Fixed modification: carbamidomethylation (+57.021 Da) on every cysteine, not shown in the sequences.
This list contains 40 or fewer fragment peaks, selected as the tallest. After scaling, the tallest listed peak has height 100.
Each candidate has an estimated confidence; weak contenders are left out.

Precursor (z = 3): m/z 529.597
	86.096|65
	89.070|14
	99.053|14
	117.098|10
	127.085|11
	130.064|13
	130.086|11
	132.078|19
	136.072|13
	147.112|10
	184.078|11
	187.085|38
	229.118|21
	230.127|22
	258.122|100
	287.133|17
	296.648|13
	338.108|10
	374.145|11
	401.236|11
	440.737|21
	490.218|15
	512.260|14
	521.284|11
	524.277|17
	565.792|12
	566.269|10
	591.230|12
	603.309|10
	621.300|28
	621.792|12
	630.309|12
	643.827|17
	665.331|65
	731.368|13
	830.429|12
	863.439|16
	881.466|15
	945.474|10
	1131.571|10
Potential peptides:
- AWAQSYPDNK(carb)HVK - 0.35
Fragment matches:
mz,ion
130.086,y1-17
147.112,y1
230.127,a2
258.122,b2
287.133,internal AQS
440.737,y7^2+
565.792,y9^2+
621.300,y10-17^2+
665.331,y11^2+
863.439,y7-17

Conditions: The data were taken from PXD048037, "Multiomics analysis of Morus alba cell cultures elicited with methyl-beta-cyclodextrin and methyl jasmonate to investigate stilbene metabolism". Source species: Morus alba. Conditions of this sample: material: suspension culture cells; extract: total protein, phenol extraction, tryptic digest. Proteolysis was carried out with trypsin. Fragmentation was carried out by CID, with 6550 iFunnel Q-TOF LC/MS as the instrument.